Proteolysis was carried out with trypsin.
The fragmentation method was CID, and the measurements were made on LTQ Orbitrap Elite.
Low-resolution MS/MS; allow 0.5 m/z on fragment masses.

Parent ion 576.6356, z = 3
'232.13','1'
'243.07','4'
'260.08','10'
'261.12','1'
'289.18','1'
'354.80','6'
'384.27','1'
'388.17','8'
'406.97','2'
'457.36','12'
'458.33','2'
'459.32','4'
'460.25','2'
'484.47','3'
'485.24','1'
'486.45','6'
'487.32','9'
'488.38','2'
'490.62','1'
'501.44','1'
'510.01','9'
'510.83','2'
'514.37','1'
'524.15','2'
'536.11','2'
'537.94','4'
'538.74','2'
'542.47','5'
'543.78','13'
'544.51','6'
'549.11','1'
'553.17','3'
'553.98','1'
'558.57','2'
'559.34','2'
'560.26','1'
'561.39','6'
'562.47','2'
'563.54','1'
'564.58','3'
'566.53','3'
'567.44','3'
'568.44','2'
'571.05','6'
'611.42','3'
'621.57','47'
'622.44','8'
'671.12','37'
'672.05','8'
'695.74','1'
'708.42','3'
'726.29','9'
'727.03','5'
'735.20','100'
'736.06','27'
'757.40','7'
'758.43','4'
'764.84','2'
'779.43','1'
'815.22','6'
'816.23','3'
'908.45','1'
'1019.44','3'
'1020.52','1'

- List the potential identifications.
  - VC(+57.02)QVTGK(+42.01)RPVTGNNR (confidence 0.99)

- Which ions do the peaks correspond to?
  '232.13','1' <unknown>
'243.07','4' <unknown>
'260.08','10' <b2>
'261.12','1' <unknown>
'289.18','1' <unknown>
'354.80','6' <unknown>
'384.27','1' <unknown>
'388.17','8' <b3>
'406.97','2' <unknown>
'457.36','12' <y8++>
'458.33','2' <unknown>
'459.32','4' <unknown>
'460.25','2' <unknown>
'484.47','3' <unknown>
'485.24','1' <unknown>
'486.45','6' <b8++>
'487.32','9' <b4>
'488.38','2' <b4 iso1>
'490.62','1' <unknown>
'501.44','1' <unknown>
'510.01','9' <unknown>
'510.83','2' <unknown>
'514.37','1' <unknown>
'524.15','2' <unknown>
'536.11','2' <unknown>
'537.94','4' <unknown>
'538.74','2' <unknown>
'542.47','5' <y9++>
'543.78','13' <y14+++>
'544.51','6' <unknown>
'549.11','1' <unknown>
'553.17','3' <unknown>
'553.98','1' <unknown>
'558.57','2' <unknown>
'559.34','2' <unknown>
'560.26','1' <unknown>
'561.39','6' <y5>
'562.47','2' <y5 iso1>
'563.54','1' <unknown>
'564.58','3' <unknown>
'566.53','3' <unknown>
'567.44','3' <unknown>
'568.44','2' <unknown>
'571.05','6' <unknown>
'611.42','3' <unknown>
'621.57','47' <y11++>
'622.44','8' <unknown>
'671.12','37' <y12++>
'672.05','8' <unknown>
'695.74','1' <unknown>
'708.42','3' <unknown>
'726.29','9' <y13-H2O++ or y13-NH3++>
'727.03','5' <unknown>
'735.20','100' <y13++>
'736.06','27' <unknown>
'757.40','7' <y7>
'758.43','4' <y7 iso1>
'764.84','2' <unknown>
'779.43','1' <unknown>
'815.22','6' <unknown>
'816.23','3' <unknown>
'908.45','1' <unknown>
'1019.44','3' <unknown>
'1020.52','1' <unknown>

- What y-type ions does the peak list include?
  y5, y7, y8, y9, y11, y12, y13 and y14.

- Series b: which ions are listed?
  b2, b3, b4 and b8.

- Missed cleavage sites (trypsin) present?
  It has none.

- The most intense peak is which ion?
  m/z 735.20 is labelled y13++, which refers to the last 13 residues (QVTGKRPVTGNNR), charge 2+.